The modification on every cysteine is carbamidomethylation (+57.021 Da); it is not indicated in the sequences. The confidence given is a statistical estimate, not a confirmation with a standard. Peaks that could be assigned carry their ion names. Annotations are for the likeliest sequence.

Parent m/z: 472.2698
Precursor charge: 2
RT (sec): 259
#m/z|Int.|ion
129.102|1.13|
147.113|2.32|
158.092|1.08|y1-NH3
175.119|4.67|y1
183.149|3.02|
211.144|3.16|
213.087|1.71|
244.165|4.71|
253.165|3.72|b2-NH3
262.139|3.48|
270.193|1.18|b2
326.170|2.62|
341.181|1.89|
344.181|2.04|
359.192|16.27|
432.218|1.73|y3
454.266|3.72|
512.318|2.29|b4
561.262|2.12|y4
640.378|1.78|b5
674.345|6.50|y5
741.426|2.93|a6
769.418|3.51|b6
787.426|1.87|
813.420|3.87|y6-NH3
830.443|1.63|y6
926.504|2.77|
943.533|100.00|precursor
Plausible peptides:
1) IRIEQER 55%
2) LRLEQER 35%
3) IRLEQER 10%
I/L variants: identical fragment masses.

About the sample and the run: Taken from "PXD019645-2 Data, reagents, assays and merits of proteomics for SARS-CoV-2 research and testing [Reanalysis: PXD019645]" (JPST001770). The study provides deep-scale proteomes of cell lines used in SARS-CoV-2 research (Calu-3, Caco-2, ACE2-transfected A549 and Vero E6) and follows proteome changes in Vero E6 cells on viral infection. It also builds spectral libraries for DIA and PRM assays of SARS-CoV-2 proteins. The proteins were cleaved with trypsin. The instrument in this experiment was Orbitrap Fusion Lumos.